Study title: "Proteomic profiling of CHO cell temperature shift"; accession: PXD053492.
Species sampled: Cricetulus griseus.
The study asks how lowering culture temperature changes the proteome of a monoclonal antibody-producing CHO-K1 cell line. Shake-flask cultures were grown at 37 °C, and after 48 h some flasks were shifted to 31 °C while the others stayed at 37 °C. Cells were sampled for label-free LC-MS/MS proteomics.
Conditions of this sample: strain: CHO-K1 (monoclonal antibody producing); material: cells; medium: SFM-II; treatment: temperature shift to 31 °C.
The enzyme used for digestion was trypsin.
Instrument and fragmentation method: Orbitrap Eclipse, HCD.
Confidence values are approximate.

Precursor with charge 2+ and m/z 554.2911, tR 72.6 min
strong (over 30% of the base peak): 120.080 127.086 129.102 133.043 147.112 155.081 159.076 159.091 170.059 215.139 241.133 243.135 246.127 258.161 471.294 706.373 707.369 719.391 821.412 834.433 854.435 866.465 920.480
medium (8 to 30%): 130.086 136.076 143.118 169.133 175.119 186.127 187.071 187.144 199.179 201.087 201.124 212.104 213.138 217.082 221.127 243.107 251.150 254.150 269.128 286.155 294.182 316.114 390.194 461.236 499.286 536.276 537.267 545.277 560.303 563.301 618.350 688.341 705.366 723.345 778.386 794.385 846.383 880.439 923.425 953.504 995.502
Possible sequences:
  GPVFFVNAEK	0.99
Modified residues: none
Theoretical neutral mass: 1106.5760 Da
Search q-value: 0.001
Stretches of unproven order: G1-P2, N7-E9
Peak annotations:
155.081	b2
120.080	Imm-F
854.435	y7
129.102	y1-H2O
707.369	y6
127.086	a2
147.112	y1
130.086	y1-NH3
953.504	y8
254.150	b3
560.303	y5
461.236	y4